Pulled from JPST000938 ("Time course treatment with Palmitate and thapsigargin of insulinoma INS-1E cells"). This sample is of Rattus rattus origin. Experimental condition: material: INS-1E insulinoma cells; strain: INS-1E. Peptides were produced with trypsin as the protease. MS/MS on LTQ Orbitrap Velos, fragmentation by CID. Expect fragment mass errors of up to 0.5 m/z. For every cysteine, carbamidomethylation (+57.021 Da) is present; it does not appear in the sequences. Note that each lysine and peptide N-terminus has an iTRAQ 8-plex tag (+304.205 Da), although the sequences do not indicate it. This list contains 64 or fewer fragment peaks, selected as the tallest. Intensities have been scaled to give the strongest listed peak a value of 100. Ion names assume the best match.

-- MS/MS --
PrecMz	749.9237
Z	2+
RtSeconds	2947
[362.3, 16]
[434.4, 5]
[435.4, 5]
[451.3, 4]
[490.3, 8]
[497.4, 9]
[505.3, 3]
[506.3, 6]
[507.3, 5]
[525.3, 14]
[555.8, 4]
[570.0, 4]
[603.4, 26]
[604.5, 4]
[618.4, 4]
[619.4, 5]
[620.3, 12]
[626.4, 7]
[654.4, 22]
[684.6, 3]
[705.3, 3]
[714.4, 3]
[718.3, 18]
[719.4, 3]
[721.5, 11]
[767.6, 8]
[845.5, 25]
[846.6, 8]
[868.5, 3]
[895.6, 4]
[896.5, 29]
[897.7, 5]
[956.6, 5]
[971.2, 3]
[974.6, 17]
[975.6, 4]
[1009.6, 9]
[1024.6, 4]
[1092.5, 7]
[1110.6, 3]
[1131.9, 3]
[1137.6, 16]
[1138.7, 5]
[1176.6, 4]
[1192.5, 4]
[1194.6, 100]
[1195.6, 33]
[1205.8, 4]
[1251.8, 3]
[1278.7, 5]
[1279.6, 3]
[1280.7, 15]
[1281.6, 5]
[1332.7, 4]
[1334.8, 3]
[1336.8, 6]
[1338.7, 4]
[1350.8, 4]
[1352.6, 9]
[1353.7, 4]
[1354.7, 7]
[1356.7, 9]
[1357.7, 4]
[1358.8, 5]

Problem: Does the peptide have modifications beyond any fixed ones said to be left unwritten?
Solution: Nope.

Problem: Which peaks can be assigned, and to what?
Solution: 490.3 y4, 603.4 y5, 845.5 y7, 974.6 y8, 1137.6 y9, 362.3 b1, 525.3 b2, 654.4 b3, 767.6 b4, 896.5 b5, 1009.6 b6, 1110.6 b7, 714.4 y6-H2O, 956.6 y8-H2O, 1092.5 b7-H2O, 1205.8 b8-H2O, 497.4 a2, 626.4 a3, 868.5 a5, 604.5 y5 M+1, 846.6 y7 M+1, 897.7 b5 M+1, 975.6 y8 M+1, 1138.7 y9 M+1

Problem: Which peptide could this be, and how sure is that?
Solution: GYELEITITR (prob. 99%)

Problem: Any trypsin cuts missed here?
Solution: No site was missed.